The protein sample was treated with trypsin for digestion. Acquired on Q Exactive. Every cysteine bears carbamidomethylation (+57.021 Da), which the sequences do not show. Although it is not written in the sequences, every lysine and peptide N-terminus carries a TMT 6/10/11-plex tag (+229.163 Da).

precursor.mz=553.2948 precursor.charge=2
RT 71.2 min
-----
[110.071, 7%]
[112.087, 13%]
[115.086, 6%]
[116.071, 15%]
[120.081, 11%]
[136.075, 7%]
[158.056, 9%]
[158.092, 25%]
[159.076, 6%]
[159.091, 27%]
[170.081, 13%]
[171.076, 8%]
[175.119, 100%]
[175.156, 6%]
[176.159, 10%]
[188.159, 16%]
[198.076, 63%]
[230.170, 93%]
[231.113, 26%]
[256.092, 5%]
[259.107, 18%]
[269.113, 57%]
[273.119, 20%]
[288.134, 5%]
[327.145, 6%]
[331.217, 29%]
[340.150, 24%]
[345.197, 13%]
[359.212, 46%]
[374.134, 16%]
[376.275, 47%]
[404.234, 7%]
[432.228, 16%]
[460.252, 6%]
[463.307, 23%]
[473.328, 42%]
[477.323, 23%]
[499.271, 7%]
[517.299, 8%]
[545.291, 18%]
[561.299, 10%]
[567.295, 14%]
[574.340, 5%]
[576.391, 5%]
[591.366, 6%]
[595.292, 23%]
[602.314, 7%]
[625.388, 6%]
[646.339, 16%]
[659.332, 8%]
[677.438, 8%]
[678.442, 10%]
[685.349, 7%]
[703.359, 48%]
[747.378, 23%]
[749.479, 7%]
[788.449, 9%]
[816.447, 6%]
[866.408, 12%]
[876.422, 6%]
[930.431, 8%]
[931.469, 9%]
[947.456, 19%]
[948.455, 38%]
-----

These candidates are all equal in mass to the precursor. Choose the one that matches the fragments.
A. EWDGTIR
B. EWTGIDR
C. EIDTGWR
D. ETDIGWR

The answer is B. How many b and y ions match? 6 for A, 10 for B, 4 for C and 6 for D.

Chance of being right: 99%
Annotation: 112.09 [immonium R-NH3] | 158.09 [y1-NH3] | 159.09 [immonium W] | 175.12 [y1] | 230.17 [whole tag] | 273.12 [y2-NH3] | 331.22 [a1] | 359.21 [b1] | 460.25 [y4] | 517.30 [a2] | 545.29 [b2] | 561.30 [y5] | 646.34 [b3] | 685.35 [b4-H2O] | 703.36 [b4] | 747.38 [y6] | 788.45 [a5] | 816.45 [b5] | 931.47 [b6]